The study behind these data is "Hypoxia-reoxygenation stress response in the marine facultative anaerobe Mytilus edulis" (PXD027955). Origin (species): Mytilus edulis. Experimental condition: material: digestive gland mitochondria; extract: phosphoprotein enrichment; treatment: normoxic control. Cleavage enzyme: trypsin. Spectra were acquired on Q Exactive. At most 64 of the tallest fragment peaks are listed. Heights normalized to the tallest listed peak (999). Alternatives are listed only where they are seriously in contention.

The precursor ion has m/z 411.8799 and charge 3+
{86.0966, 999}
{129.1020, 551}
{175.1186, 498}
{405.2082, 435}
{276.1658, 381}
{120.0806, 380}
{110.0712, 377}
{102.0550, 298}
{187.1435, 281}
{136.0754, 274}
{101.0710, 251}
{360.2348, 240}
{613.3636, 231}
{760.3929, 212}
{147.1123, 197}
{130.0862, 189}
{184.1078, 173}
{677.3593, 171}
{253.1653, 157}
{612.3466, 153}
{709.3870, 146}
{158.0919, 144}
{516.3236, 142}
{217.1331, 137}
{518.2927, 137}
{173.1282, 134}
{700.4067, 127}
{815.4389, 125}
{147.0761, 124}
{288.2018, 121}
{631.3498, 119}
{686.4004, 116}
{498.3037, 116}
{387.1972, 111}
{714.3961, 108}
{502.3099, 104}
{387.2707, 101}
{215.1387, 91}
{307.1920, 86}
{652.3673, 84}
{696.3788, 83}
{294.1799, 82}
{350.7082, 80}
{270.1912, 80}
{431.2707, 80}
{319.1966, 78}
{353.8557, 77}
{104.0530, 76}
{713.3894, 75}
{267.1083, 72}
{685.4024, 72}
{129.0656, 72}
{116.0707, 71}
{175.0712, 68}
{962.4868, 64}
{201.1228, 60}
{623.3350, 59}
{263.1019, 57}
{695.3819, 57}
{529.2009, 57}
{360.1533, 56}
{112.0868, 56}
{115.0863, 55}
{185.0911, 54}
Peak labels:
| m/z | ion |
|---|---|
| 175.12 | y1 +R |
| 360.23 | y3 +GK |
| 516.32 | y5 +GV |
| 307.19 | y6++ +P |
| 700.41 | y7 +S |
| 350.71 | y7++ |
| 815.44 | y8 +D |
| 353.86 | y10+++ +PF |
| 175.07 | b2 +SS |
| 158.09 | y1-NH3 |
| 147.08 | a2 |
| 112.09 | immonium R-NH3 |
| 120.08 | immonium F |
ID: SSPFDSPGVGKR
Certainty: confident, 99%
Modified residues: none
Elemental formula: C53H84N16O18
Theoretical neutral mass: 1232.6149 Da
Error: +2.4 ppm
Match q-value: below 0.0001
From protein: E3 ubiquitin-protein ligase CBL (MEDL_9530, A0A8S3QJ78)
Residues: 289-300
Species: Mytilus edulis
Order taken from the database: P3-F4, G8-V9, G10-K11